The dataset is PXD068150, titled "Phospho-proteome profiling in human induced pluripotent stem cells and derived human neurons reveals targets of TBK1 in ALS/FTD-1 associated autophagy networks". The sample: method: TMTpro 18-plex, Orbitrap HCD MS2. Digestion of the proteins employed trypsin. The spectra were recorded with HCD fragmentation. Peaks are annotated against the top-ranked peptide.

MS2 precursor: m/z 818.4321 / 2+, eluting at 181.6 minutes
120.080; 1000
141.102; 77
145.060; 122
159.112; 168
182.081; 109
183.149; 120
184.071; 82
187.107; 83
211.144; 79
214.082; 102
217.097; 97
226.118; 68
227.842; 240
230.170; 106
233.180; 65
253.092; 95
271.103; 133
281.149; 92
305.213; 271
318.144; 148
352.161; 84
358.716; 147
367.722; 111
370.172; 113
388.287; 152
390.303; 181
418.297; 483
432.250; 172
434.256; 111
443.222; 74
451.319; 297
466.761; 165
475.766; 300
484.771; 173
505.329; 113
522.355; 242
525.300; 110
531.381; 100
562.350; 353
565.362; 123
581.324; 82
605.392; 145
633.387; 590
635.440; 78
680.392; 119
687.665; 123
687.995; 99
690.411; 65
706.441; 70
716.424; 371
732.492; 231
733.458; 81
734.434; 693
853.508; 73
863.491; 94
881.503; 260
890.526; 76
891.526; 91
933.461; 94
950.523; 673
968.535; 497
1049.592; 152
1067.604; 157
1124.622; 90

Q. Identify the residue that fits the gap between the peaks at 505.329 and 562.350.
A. Taking the difference yields 57.021, in agreement with glycine (G), residue mass 57.021.

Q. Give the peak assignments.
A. {"y1+": 182.081, "y2+": 281.149, "b1+": 418.297, "b2+": 505.329, "b3+": 562.350, "b4+": 633.387, "b5+": 734.434, "b6+": 881.503, "b7+": 968.535, "b8+": 1067.604, "b9+": 1124.622, "b5-H2O+": 716.424, "b6-H2O+": 863.491, "b7-H2O+": 950.523, "b8-H2O+": 1049.592, "a1+": 390.303, "a4+": 605.392, "a5+": 706.441, "a6+": 853.508, "SG internal": 145.060, "SV-CO internal": 159.112, "SV internal": 187.107, "imm(F)": 120.080, "intact tag": 305.213}

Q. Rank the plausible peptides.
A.
1) [TMTpro]-ISGATFSVGSGSVY, 0.99

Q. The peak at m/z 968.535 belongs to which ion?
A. mz=968.535; ion=b7+; description=the first 7 residues (ISGATFS), charge 1+

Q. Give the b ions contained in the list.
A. b1, b2, b3, b4, b5, b6, b7, b8 and b9.

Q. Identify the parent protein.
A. Proteasome subunit beta type-5 (PSMB5, P28074), residues 180 to 193.

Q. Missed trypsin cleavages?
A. None present.